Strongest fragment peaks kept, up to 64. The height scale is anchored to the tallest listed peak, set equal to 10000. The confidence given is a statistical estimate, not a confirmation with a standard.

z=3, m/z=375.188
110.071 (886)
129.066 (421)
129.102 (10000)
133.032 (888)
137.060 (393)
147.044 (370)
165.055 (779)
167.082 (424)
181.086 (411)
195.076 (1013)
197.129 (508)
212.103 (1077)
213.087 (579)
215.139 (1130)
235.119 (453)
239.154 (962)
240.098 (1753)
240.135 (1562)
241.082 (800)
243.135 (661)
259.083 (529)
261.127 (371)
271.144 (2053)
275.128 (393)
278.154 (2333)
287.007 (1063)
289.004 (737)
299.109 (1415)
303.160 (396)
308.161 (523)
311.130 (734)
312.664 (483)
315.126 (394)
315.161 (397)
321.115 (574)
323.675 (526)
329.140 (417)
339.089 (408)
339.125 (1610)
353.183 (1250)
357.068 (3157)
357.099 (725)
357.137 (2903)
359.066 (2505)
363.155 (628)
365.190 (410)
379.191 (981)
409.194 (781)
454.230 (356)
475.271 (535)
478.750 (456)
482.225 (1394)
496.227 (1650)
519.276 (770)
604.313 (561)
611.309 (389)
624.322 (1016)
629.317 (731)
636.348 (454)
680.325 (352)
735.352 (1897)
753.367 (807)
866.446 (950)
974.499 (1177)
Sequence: QELEKSMKM - 0.99
Share of listed intensity explained: 27% | Bonds covered: 7 of 8 | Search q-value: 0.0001
Peaks accounted for: y2+ = 278.154, y6-H2O+ = 735.352, b2-H2O+ = 240.098, y4+ = 496.227, b4-H2O+ = 482.225, b3-H2O+ = 353.183, b8+ = 974.499, y5+ = 624.322, y7+ = 866.446, y6+ = 753.367, b2-NH3+ = 241.082, y3+ = 409.194, internal KSMK = 475.271, y5++ = 312.664, b8-H2O++ = 478.750, b5-NH3+ = 611.309, y2-NH3+ = 261.127

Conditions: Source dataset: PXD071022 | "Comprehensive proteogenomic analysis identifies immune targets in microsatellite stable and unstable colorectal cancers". This one is from Homo sapiens. Conditions of this sample: material: primary tumor tissue (sigmoid colon); clinical group: colon adenocarcinoma; extract: HLA class I peptides (W6/32 immunoprecipitation). Take into account that no protease digestion was applied to these peptides. Mass spectrometer: Orbitrap Ascend.